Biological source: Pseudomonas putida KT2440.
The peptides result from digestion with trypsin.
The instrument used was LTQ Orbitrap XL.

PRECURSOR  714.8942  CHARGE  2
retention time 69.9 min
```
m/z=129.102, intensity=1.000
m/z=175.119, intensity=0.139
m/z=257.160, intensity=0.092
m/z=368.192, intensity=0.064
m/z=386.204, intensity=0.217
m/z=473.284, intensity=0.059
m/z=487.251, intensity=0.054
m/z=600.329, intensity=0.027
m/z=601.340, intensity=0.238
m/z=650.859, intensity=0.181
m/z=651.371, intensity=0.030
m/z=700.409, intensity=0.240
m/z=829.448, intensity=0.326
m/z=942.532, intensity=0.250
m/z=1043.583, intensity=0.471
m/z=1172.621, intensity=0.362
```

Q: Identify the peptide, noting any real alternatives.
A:
* GAKETLEVQAQVR (confident)

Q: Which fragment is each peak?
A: 175.119 y1; 473.284 y4; 601.340 y5; 700.409 y6; 829.448 y7; 942.532 y8; 1043.583 y9; 1172.621 y10; 650.859 y11++; 257.160 b3; 386.204 b4; 487.251 b5; 600.329 b6; 368.192 b4-H2O

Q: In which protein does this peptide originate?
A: Transporter (PP_2380, Q88KB0), residues 131 to 143.